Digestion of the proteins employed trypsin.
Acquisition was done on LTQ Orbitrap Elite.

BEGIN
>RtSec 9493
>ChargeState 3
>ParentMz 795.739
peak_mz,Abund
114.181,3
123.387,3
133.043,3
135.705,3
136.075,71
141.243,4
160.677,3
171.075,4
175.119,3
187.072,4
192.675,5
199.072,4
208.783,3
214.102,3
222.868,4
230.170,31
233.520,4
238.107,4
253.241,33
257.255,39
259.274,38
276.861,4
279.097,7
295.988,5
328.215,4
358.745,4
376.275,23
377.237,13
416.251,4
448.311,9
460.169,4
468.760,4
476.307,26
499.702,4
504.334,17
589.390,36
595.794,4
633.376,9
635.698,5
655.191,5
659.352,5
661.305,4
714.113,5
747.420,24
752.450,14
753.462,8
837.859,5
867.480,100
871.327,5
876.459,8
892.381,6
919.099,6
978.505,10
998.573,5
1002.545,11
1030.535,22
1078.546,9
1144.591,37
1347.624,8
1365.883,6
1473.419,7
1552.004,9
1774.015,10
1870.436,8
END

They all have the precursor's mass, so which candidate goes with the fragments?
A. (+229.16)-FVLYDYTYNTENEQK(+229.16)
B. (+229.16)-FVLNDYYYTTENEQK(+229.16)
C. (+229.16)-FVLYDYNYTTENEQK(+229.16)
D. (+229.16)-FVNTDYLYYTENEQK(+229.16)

Chosen: C ((+229.16)-FVLYDYNYTTENEQK(+229.16)). b and y ions that find a matching peak: 11 for A, 10 for B, 13 for C and 7 for D.

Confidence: 99%
Assigned peaks:
b5: 867.480
immonium Y: 136.075
b7: 1144.591
b3: 589.390
cleaved tag: 230.170
b2: 476.307
y4: 747.420
y1: 376.275
b6: 1030.535
y2: 504.334
b4: 752.450
b1: 377.237
a6: 1002.545
y7: 1078.546
y3: 633.376
a2: 448.311
y5: 876.459
internal YD: 279.097